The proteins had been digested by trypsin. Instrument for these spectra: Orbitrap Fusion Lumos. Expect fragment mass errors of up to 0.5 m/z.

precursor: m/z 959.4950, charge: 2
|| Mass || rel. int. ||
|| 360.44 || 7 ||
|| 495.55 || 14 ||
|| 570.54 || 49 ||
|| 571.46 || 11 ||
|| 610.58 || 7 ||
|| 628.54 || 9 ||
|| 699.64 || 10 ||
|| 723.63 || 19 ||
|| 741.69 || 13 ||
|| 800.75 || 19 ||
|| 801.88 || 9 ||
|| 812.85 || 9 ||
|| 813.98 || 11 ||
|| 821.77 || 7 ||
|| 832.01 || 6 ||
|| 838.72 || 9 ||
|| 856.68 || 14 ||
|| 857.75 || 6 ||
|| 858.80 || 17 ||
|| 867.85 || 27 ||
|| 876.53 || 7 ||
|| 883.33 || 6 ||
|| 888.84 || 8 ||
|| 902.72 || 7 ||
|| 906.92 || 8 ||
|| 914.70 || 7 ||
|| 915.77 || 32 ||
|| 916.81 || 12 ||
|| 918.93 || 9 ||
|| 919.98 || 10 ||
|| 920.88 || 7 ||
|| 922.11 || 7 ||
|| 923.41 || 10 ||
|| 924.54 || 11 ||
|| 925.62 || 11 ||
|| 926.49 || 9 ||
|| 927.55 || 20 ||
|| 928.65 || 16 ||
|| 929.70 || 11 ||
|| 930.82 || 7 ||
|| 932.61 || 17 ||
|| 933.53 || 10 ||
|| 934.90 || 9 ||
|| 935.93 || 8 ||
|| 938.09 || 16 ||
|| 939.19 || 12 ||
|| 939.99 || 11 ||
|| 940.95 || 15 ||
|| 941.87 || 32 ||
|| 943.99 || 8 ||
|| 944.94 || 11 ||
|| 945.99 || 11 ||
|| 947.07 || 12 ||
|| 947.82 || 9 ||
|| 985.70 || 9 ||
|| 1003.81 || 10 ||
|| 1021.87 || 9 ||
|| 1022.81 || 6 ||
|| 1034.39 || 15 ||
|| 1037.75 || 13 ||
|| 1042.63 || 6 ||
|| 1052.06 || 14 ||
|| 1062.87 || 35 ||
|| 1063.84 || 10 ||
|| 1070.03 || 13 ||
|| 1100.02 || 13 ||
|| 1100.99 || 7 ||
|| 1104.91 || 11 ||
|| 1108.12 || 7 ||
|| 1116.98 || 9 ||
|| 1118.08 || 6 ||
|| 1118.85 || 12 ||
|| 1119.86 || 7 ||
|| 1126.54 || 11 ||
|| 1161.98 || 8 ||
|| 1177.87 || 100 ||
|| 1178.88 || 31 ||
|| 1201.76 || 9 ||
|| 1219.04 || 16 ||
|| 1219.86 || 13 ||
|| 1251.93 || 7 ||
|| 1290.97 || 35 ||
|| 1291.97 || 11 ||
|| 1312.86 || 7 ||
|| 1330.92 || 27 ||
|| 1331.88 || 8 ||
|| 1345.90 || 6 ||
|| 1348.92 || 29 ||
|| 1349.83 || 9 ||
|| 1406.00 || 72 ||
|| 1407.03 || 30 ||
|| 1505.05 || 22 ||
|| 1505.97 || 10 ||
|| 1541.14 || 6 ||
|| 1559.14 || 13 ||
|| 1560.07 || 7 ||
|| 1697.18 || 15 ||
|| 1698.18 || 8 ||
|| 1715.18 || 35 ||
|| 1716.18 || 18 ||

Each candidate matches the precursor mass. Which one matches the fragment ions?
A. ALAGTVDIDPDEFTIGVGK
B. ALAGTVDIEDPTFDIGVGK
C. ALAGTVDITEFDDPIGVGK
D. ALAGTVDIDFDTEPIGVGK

D: ALAGTVDIDFDTEPIGVGK. Matched fragment ions of the b and y series: 13 for A, 14 for B, 16 for C and 21 for D.

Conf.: very high, 99%
Fragment ions:
mz,ion
360.44,y4
570.54,y6 +PI
699.64,y7 +E
800.75,y8 +T
915.77,y9 +D
1062.87,y10 +F
1177.87,y11 +D
1290.97,y12 +I
1406.00,y13 +D
1505.05,y14 +V
867.85,y17++ +AGT
628.54,b7
741.69,b8 +I
856.68,b9 +D
1003.81,b10 +F
1118.85,b11 +D
1348.92,b13 +TE
1559.14,b15 +PI
1715.18,b17 +GV
495.55,b6-H2O
610.58,b7-H2O
723.63,b8-H2O
838.72,b9-H2O
985.70,b10-H2O
1201.76,b12-H2O
1330.92,b13-H2O
1541.14,b15-H2O
1697.18,b17-H2O
571.46,y6 13C
801.88,y8 13C
857.75,b9 13C
916.81,y9 13C
1063.84,y10 13C
1119.86,b11 13C
1178.88,y11 13C
1291.97,y12 13C
1331.88,b13-H2O 13C
1349.83,b13 13C
1407.03,y13 13C
1505.97,y14 13C
1560.07,b15 13C
1698.18,b17-H2O 13C
1716.18,b17 13C